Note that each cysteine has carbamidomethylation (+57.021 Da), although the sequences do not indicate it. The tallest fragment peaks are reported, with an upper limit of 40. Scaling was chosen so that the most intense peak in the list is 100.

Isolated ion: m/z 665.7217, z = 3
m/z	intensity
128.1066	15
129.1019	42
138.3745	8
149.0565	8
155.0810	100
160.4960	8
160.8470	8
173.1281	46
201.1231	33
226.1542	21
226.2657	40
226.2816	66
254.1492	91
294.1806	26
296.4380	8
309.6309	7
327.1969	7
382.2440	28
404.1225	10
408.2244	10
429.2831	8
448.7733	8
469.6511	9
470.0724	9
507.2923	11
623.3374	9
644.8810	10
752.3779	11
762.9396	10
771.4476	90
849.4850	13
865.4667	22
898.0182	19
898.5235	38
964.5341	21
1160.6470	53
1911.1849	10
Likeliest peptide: VTPGVPGVKPVVIELTDFK 0.99
Modified residues: none
Calculated mass: 1994.1452 Da
Error: -1.0 ppm
Share of listed intensity explained: 62%
Bonds covered: 10 of 18
Source protein: Dihydrolipoyl dehydrogenase (CHLRE_01g016514v5, A0A2K3E5S1)
Residues: 326-344
Observed mass: 1994.143 Da
Peak assignments: y1-H2O = 129.1019, a2 = 173.1281, b2 = 201.1231, internal PGV = 254.1492, y2 = 294.1806, internal PGVK = 382.2440, internal PGVPG = 408.2244, internal PGVPGV = 507.2923, y5 = 623.3374, y11(2+) = 644.8810, y6 = 752.3779, y14-NH3(2+) = 762.9396, y14(2+) = 771.4476, y16(2+) = 849.4850, y7 = 865.4667, y17(2+) = 898.0182, y17(2+) isotope = 898.5235, y8 = 964.5341, y10 = 1160.6470

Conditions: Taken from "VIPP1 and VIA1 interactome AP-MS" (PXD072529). Organisms in this study: Synechocystis sp. PCC 6803 and Chlamydomonas reinhardtii. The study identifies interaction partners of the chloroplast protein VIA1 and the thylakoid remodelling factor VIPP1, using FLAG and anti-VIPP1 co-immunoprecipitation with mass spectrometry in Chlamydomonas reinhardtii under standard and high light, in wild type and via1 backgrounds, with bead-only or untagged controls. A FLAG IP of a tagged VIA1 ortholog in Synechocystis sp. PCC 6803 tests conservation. The sample: extract: co-immunoprecipitation eluate, in-gel trypsin digest. The peptides come from proteins digested with trypsin. Fragmentation method: HCD.